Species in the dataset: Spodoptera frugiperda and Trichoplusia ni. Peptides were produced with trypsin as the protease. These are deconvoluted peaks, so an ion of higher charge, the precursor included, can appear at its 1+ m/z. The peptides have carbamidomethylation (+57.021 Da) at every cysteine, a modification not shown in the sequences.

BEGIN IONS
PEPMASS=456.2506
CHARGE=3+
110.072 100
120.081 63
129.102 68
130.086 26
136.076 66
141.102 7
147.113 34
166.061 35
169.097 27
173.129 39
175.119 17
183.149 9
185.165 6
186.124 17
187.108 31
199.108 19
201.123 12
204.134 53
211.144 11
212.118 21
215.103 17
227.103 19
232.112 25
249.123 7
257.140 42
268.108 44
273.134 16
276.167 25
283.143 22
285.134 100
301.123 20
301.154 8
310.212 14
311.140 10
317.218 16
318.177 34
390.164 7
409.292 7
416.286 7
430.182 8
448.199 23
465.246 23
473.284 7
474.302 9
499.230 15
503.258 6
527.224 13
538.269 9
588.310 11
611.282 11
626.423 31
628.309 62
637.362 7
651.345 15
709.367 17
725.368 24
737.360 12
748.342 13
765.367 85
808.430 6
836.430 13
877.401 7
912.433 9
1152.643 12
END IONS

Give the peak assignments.
| m/z | ion |
|---|---|
| 147.11 | y1 +K |
| 204.13 | y2 +G |
| 317.22 | y3 +I |
| 416.29 | y4 +V |
| 626.42 | y6 +PL |
| 1152.64 | y10 |
| 215.10 | b2 +VD |
| 129.10 | y1-H2O |
| 130.09 | y1-NH3 |
| 186.12 | y2-H2O |
| 187.11 | a2 |
| 310.21 | internal PLV |
| 390.16 | internal PEY |
| 527.22 | internal PEYH |
| 737.36 | internal PEYHPL |
| 110.07 | imm H |
| 136.08 | imm Y |

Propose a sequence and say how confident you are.
1) VDPEYHPLVIGK (very high, 99%)

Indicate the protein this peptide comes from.
SFRICE_000483 (SFRICE_000483, A0A2H1VH60, Spodoptera frugiperda), residues 1038 to 1049; the same sequence is also encoded elsewhere (other genes: 2).

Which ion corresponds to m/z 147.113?
The ion at m/z 147.113 is y1, corresponding to the last residue (K), charge 1+.

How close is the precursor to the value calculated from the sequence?
Theory gives m/z 456.2504; the error is then +0.5 ppm.

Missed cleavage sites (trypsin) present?
None were missed.